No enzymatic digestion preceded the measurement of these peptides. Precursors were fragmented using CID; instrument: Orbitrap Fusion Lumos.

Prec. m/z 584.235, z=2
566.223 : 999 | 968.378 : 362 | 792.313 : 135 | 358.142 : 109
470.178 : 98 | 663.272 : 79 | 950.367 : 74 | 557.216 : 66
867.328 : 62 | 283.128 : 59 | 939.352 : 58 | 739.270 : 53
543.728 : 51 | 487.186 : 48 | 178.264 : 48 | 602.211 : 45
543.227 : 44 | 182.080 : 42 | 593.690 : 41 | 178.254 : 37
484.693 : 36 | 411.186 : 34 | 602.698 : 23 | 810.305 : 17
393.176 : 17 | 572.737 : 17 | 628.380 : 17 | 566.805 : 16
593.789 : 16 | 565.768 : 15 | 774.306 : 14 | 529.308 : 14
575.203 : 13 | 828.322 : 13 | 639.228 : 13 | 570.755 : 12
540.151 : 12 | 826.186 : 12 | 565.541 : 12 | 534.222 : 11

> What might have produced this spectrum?
EVM(+15.99)EDHAGTY
Estimated probability: 0.99

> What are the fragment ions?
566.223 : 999 ? | 968.378 : 362 b9-H2O | 792.313 : 135 y7 | 358.142 : 109 b3-H2O
470.178 : 98 y8^2 | 663.272 : 79 y6 | 950.367 : 74 ? | 557.216 : 66 ?
867.328 : 62 b8-H2O | 283.128 : 59 y2 | 939.352 : 58 y8 | 739.270 : 53 b6-H2O
543.728 : 51 ? | 487.186 : 48 b4-H2O | 178.264 : 48 ? | 602.211 : 45 b5-H2O
543.227 : 44 ? | 182.080 : 42 y1 | 593.690 : 41 ? | 178.254 : 37 ?
484.693 : 36 b9-H2O^2 | 411.186 : 34 y4 | 602.698 : 23 ? | 810.305 : 17 b7-H2O
393.176 : 17 y4-H2O | 572.737 : 17 ? | 628.380 : 17 ? | 566.805 : 16 ?
593.789 : 16 ? | 565.768 : 15 ? | 774.306 : 14 y7-H2O | 529.308 : 14 ?
575.203 : 13 ? | 828.322 : 13 b7 | 639.228 : 13 ? | 570.755 : 12 ?
540.151 : 12 ? | 826.186 : 12 ? | 565.541 : 12 ? | 534.222 : 11 ?

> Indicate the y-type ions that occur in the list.
y1, y2, y4, y6, y7 and y8.

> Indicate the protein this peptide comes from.
Microtubule-associated protein tau (MAPT, P10636), residues 9 to 18.